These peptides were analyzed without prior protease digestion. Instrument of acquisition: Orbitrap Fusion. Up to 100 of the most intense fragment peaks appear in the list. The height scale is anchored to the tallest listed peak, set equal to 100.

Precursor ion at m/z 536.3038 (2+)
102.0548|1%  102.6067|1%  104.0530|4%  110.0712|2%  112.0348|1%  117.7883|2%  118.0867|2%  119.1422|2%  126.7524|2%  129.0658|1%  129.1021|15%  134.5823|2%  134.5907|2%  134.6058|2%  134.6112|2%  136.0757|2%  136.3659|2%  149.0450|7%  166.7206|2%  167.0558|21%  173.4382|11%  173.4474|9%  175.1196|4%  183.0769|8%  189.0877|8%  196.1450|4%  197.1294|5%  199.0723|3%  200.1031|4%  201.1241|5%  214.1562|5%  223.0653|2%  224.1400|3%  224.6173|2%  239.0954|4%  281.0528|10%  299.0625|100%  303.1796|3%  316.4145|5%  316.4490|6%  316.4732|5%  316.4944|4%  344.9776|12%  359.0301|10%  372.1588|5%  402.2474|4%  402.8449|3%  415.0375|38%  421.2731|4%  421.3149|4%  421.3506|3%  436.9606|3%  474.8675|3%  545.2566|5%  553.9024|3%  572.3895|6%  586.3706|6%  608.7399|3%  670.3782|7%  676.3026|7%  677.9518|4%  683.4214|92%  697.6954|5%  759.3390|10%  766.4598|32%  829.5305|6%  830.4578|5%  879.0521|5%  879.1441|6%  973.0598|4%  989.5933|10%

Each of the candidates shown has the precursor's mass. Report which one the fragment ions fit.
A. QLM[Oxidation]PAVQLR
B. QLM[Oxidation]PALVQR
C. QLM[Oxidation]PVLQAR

B

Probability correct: 0.99
Peak annotations:
m/z 104.0530: M immonium
m/z 175.1196: y1+
m/z 214.1562: a2+
m/z 224.1400: b2-H2O+
m/z 303.1796: y2+
m/z 372.1588: b3-NH3+
m/z 402.2474: y3+
m/z 586.3706: y5+
m/z 683.4214: y6+
m/z 766.4598: y7-CH4SO+
m/z 830.4578: y7+